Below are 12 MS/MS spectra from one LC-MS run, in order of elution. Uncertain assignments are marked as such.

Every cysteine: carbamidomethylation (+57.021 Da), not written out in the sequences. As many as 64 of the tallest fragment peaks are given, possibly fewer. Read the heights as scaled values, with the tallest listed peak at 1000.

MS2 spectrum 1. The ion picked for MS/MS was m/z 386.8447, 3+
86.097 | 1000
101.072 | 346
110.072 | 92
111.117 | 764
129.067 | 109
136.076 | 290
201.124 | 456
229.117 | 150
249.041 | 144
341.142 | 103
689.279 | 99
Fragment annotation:
689.279	y5
129.067	b2 +GA
101.072	a2
201.124	int ID-CO
229.117	int ID
86.097	imm. L/I
110.072	imm. H
Plausible peptides:
1) GAIDIDDHM[Oxidation]R (60%)

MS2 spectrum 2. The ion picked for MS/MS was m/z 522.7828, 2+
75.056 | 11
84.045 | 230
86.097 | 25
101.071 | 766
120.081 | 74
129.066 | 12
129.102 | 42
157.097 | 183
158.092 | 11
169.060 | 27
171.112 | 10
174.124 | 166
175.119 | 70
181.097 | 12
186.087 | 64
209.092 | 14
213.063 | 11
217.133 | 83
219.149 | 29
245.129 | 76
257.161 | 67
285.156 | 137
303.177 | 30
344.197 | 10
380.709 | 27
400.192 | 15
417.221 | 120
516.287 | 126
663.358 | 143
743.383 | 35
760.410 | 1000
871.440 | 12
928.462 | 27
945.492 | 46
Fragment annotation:
175.119	y1 +R
303.177	y2 +Q
417.221	y3 +N
516.287	y4 +V
663.358	y5 +F
760.410	y6 +P
380.709	y6(2+)
945.492	y8 +GQ
157.097	b2 +VG
285.156	b3 +Q
158.092	y1-NH3
400.192	y3-NH3
743.383	y6-NH3
871.440	y7-NH3
928.462	y8-NH3
129.102	a2
257.161	a3
186.087	int GQ
217.133	int PF-CO
245.129	int PF
344.197	int PFV
84.045	imm. Q-NH3
101.071	imm. Q
120.081	imm. F
Plausible peptides:
1) VGQPFVNQR (99%)
Modifications: none
Theoretical neutral mass: 1043.5512 Da
Share of listed intensity explained: 91%
Cleavages seen: 8 of 8
From protein: 30S ribosomal protein S2 (rpsB, A0ACD4B1K3)
Residues whose order the peaks leave open: none

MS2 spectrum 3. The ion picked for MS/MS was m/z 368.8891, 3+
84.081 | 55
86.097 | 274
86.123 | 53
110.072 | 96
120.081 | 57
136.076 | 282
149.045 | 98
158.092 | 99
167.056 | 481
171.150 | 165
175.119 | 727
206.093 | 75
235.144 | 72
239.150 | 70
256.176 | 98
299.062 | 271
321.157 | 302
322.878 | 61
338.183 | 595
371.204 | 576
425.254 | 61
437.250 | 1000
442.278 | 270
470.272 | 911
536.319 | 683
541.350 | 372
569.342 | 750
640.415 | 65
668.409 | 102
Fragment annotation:
175.119	y1 +R
338.183	y2 +Y
437.250	y3 +V
536.319	y4 +V
256.176	b2 +VR
371.204	b3 +D
470.272	b4 +V
569.342	b5 +V
668.409	b6 +V
158.092	y1-NH3
321.157	y2-NH3
239.150	b2-NH3
120.081	b2-NH3(2+)
442.278	a4
541.350	a5
640.415	a6
136.076	imm. Y
Plausible peptides:
1) VRDVVVVYR (99%)
Modifications: none
Theoretical neutral mass: 1103.6451 Da
Share of listed intensity explained: 80%
Cleavages seen: 7 of 8
Residues whose order the peaks leave open: V1-R2

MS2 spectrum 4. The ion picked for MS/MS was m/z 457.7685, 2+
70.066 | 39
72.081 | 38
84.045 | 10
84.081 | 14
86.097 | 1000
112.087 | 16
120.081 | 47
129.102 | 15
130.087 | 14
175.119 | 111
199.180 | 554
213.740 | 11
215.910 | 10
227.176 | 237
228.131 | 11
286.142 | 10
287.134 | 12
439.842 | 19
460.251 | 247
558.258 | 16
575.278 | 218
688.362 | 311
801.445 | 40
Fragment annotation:
175.119	y1 +R
460.251	y4 +GVE
575.278	y5 +D
688.362	y6 +I
801.445	y7 +L
227.176	b2 +LL
287.134	y2-NH3
199.180	a2
286.142	int IDG
72.081	imm. V
84.045	imm. E-H2O
86.097	imm. L/I
112.087	imm. R-NH3
Plausible peptides:
1) LLIDGVER (90%)
Modifications: none
Theoretical neutral mass: 913.5233 Da
Share of listed intensity explained: 93%
Cleavages seen: 5 of 7
Residues whose order the peaks leave open: G5-E7

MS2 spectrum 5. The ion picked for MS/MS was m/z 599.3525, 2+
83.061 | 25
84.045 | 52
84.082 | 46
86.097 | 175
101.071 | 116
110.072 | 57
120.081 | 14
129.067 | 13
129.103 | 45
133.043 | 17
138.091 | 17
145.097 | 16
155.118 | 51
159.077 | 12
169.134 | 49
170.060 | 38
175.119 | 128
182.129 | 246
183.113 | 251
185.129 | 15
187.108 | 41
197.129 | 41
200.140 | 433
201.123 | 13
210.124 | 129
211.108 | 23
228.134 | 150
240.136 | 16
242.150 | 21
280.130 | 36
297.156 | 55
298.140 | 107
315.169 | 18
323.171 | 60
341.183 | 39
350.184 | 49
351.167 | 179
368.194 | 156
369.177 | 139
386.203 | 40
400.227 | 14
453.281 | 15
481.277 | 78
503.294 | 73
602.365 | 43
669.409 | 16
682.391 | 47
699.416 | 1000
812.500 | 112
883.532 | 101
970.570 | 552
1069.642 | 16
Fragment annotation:
175.119	y1 +R
503.294	y4 +SQL
602.365	y5 +V
699.416	y6 +P
812.500	y7 +L
883.532	y8 +A
970.570	y9 +S
1069.642	y10 +V
228.134	b2 +QV
315.169	b3 +S
386.203	b4 +A
682.391	y6-NH3
210.124	b2-H2O
211.108	b2-NH3
297.156	b3-H2O
298.140	b3-NH3
368.194	b4-H2O
369.177	b4-NH3
481.277	b5-H2O
101.071	a1
200.140	a2
159.077	int SA
169.134	int PV-CO
185.129	int AL
187.108	int VS
197.129	int PV
242.150	int QL
84.045	imm. Q-NH3
86.097	imm. L/I
Plausible peptides:
1) QVSALPVSQLR (99%)
Modifications: none
Theoretical neutral mass: 1196.6877 Da
Share of listed intensity explained: 75%
Cleavages seen: 8 of 10
Residues whose order the peaks leave open: S8-L10

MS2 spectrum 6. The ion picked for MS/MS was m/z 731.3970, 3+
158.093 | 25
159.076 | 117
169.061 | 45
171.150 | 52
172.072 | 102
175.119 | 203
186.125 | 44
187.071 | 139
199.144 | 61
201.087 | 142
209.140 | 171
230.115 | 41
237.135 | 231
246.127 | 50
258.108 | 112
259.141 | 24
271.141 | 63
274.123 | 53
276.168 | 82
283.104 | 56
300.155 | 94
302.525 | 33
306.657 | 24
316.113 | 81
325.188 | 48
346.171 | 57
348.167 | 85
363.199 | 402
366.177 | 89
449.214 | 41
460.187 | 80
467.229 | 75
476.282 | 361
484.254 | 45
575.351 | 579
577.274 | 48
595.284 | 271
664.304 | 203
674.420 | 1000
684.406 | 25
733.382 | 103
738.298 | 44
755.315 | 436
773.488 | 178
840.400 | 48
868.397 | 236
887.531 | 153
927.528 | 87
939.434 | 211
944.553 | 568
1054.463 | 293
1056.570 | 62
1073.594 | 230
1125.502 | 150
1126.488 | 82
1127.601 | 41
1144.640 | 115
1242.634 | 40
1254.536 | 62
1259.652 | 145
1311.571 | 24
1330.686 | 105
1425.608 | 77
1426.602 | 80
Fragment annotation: nothing assigned
Plausible peptides: unidentified

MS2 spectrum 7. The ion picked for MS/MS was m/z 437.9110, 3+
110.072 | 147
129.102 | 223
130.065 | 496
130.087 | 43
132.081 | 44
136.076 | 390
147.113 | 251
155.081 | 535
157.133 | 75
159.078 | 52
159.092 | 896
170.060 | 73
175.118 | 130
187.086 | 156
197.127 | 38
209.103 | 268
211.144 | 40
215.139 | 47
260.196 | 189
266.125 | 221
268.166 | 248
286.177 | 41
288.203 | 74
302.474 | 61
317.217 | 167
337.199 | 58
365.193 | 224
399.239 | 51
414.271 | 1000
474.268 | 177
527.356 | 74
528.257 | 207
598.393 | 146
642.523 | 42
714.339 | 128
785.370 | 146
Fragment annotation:
147.113	y1 +K
260.196	y2 +L
317.217	y3 +G
414.271	y4 +P
527.356	y5 +L
598.393	y6 +A
474.268	y8(2+) +YW
209.103	b2 +AH
266.125	b3 +G
365.193	b4 +V
528.257	b5 +Y
714.339	b6 +W
785.370	b7 +A
129.102	y1-H2O
130.087	y1-NH3
337.199	a4
155.081	int PG
211.144	int LP
268.166	int LPG
110.072	imm. H
136.076	imm. Y
159.092	imm. W
Plausible peptides:
1) AHGVYWALPGLK (99%)
Modifications: none
Theoretical neutral mass: 1310.7135 Da
Share of listed intensity explained: 81%
Cleavages seen: 10 of 11
Residues whose order the peaks leave open: A1-H2

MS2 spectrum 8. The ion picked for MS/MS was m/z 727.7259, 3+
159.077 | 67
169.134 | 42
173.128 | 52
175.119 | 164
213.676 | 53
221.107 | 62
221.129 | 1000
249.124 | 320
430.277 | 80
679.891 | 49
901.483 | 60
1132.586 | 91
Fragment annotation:
175.119	y1 +R
430.277	y4 +ALA
901.483	y9
249.124	b2 +TF
221.129	a2
159.077	int AS
Plausible peptides:
1) TFASTLYLGLGRPSATDALAR (60%)

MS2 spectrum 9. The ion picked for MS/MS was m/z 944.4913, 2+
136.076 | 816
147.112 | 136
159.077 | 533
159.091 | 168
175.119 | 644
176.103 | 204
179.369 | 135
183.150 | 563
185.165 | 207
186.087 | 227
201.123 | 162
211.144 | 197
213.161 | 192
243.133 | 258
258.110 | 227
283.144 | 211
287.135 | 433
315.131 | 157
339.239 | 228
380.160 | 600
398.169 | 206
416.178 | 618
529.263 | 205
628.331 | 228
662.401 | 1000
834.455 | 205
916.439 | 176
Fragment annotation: nothing assigned
Plausible peptides: unknown

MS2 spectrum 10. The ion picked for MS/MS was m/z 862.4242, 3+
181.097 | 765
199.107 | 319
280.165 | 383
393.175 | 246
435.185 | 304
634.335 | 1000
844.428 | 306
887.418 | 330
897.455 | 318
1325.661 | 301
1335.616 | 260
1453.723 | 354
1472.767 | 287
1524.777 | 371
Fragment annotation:
897.455	y7
1325.661	y11
1453.723	y13 +GA
1524.777	y14 +A
435.185	int TFAD
Plausible peptides:
1) ETPTVTFADVAGADEAIEELHEIK (60%)

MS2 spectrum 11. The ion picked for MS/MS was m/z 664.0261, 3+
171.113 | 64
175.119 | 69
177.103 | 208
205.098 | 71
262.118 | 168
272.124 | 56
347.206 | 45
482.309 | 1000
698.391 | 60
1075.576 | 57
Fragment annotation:
175.119	y1 +R
482.309	y4 +PPI
698.391	y6 +TD
1075.576	y9 +YTL
205.098	b2 +GF
262.118	b3 +G
177.103	a2
171.113	int GL
272.124	int AAE
Plausible peptides:
1) GFGLVAAEAVYTLTDPPIR (90%)
Modifications: none
Theoretical neutral mass: 1989.0571 Da
Share of listed intensity explained: 97%
Cleavages seen: 6 of 18
Residues whose order the peaks leave open: G1-F2, L4-V10, Y11-L13, T14-D15, P16-I18

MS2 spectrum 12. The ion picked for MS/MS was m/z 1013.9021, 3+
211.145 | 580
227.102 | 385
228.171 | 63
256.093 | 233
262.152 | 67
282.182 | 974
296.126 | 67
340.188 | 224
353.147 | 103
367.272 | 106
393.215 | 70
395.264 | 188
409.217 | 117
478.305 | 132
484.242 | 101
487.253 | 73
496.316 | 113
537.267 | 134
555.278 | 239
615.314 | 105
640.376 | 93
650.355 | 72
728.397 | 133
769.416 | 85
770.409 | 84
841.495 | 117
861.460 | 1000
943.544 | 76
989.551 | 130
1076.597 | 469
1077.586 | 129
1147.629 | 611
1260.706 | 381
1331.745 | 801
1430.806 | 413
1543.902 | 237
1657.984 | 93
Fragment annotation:
262.152	y2 +SR
409.217	y3 +F
861.460	y7
989.551	y8 +K
1076.597	y9 +S
1147.629	y10 +A
1260.706	y11 +L
1331.745	y12 +A
1430.806	y13 +V
1543.902	y14 +L
484.242	b5
555.278	b6 +A
769.416	b8 +LT
256.093	b3-H2O
353.147	b4-H2O
537.267	b6-H2O
650.355	b7-H2O
211.145	int PI
227.102	int EP
282.182	int PIA
340.188	int EPI
395.264	int PIAL
487.253	int PLEF
496.316	int PIALT
615.314	int PLEFQ
728.397	int PLEFQL
Plausible peptides:
1) GSEPIALTPLEFQLLVALASKPQQVFSR (90%)
Modifications: none
Theoretical neutral mass: 3038.6805 Da
Share of listed intensity explained: 89%
Cleavages seen: 13 of 27
Residues whose order the peaks leave open: G1-I5, L7-T8, P9-L14, P22-V25, S27-R28

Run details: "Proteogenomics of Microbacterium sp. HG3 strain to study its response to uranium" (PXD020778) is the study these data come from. Organism of origin: Microbacterium sp. The sample: strain: HG3. The sample was digested using trypsin. Spectrometer: Q Exactive HF.